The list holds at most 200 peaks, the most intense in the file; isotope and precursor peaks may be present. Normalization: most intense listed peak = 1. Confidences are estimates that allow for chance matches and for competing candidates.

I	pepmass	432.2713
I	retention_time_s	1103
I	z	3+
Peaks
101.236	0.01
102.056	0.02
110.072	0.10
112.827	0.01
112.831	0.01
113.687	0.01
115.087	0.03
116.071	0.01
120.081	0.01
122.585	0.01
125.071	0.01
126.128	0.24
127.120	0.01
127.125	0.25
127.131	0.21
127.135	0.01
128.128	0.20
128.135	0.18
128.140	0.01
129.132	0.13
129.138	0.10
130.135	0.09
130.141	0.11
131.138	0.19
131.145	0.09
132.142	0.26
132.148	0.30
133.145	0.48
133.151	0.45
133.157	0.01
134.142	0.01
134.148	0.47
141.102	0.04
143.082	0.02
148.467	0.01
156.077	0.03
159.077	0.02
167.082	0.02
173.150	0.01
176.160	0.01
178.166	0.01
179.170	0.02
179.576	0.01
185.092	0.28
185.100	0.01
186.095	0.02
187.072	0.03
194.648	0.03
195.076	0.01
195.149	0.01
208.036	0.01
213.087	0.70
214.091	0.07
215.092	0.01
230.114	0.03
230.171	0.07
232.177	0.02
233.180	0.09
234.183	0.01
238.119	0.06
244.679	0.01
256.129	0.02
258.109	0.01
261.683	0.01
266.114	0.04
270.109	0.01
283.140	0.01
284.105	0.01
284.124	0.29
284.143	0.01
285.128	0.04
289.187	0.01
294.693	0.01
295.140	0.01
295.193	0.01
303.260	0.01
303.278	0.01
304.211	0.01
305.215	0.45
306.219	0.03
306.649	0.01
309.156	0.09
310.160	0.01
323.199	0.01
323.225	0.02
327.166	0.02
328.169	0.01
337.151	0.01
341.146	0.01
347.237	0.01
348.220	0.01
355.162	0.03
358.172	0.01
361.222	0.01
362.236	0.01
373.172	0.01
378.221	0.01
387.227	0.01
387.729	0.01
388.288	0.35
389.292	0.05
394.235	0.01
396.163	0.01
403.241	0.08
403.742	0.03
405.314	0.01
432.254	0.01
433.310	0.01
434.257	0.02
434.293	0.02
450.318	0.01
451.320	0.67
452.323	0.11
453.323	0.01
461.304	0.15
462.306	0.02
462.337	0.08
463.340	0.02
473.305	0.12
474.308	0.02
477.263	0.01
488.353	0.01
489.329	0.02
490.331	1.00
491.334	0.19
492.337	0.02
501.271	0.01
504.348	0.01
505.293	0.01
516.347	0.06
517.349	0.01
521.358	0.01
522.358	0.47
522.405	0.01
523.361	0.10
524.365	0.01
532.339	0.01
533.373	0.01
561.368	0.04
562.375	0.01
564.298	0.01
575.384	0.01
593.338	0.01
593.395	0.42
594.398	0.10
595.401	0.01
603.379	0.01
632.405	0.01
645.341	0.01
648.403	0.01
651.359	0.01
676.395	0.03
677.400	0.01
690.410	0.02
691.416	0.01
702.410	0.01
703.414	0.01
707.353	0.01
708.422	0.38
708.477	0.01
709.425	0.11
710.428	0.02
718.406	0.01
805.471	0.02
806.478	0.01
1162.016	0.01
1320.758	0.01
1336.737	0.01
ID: GK[TMTpro]PDAAK[TMTpro]
Posterior probability: 0.98
Elemental formula: C45[13C]14H101N11[15N]4O16
Theoretical neutral mass: 1293.7902 Da
Mass error: +1.5 ppm
Intensity explained: 83%
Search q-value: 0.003
Protein: High mobility group protein B1 (HMGB1, P09429)
Location: 166-172
Precursor neutral mass: 1293.792 Da
Fragment ions: y1 = 451.320, y2 = 522.358, y2²⁺ = 261.683, y3 = 593.395, y4 = 708.422, y5 = 805.471, y5²⁺ = 403.241, b2 = 490.331, b4 = 702.410, b5²⁺ = 387.227, y1-H2O = 433.310, y1-NH3 = 434.293, y2-H2O = 504.348, y3-H2O = 575.384, y4-H2O = 690.410, y5-H2O²⁺ = 394.235, b2-NH3 = 473.305, b5-H2O²⁺ = 378.221, a2 = 462.337, int. AA-CO = 115.087, int. AA = 143.082, int. DA-CO = 159.077, int. PD-CO = 185.092, int. DA = 187.072, int. PD = 213.087, int. DAA = 258.109, int. PDA = 284.124, int. PDAA = 355.162, whole tag = 305.215, reporter = 126.128, reporter = 127.120, reporter = 127.125, reporter = 127.131, reporter = 127.135, reporter = 128.128, reporter = 128.135, reporter = 128.140, reporter = 129.132, reporter = 129.138, reporter = 130.135, reporter = 130.141, reporter = 131.138, reporter = 131.145, reporter = 132.142, reporter = 132.148, reporter = 133.145, reporter = 133.151, reporter = 133.157, reporter = 134.142, reporter = 134.148, int. PD-CO+i = 186.095, int. PD+i = 214.091, int. PD+2i = 215.092, int. PDA+i = 285.128, whole tag+i = 306.219, b5²⁺+i = 387.729, y5²⁺+i = 403.742, y1+i = 452.323, y1+2i = 453.323, a2+i = 463.340, b2-NH3+i = 474.308, b2+i = 491.334, b2+2i = 492.337, y2+i = 523.361, y2+2i = 524.365, y3+i = 594.398, y3+2i = 595.401, y4-H2O+i = 691.416, b4+i = 703.414, y4+i = 709.425, y4+2i = 710.428, y5+i = 806.478

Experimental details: Sample origin: Homo sapiens. Sample conditions: material: cells; health: childhood B cell precursor acute lymphoblastic leukemia; extract: soluble protein after heat treatment; fraction: 55. The digesting enzyme was trypsin. Instrument: Q Exactive HF, HCD.